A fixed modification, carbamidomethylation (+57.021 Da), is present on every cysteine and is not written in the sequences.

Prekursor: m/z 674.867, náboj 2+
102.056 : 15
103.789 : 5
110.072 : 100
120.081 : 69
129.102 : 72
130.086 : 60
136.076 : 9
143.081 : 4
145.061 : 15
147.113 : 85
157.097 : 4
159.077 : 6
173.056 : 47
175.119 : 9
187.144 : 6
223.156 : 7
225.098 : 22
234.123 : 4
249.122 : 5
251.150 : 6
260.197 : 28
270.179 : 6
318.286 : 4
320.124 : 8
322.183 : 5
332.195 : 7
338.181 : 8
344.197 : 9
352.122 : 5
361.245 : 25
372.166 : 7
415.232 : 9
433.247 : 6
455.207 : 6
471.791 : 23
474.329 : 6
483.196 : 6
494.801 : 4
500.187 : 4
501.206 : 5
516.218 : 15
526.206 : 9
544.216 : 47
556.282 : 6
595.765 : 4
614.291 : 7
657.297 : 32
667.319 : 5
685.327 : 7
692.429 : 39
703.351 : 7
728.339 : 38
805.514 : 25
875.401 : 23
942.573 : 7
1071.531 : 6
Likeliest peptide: [Carbamyl]-EFSHIAFLTIK
Confidence: 99%
Modified residues: carbamylation on the N-terminus
Backbone bonds with an ion: 10 of 10
Protein: Lysosomal protective protein (CTSA, P10619)
Organism: Homo sapiens
Neutral mass: 1347.719 Da
Residues whose order the peaks leave open: none
Ions assigned: imm(E) (102.06), imm(H) (110.07), imm(F) (120.08), y1-H2O (129.10), y1-NH3 (130.09), a1 (145.06), y1 (147.11), b1 (173.06), int(HI-CO) (223.16), int(SH) (225.10), int(HI) (251.15), y2 (260.20), b2 (320.12), int(IAF) (332.20), int(SHI) (338.18), y3 (361.25), int(FSH) (372.17), int(AFLT) (433.25), y8++ (471.79), y4 (474.33), a4 (516.22), b4-H2O (526.21), b4 (544.22), b5 (657.30), y6 (692.43), b6 (728.34), y7 (805.51), b7 (875.40), y8 (942.57), b9-H2O (1071.53)

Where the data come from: Source species: Homo sapiens. Recorded for this sample: material: lung tissue; clinical group: adjacent non-tumor lung; method: label-free LC-MS/MS, Q Exactive, basic reversed-phase fractionation; fraction: bRPLC fraction 11. The digest was prepared with trypsin. The fragmentation method was HCD.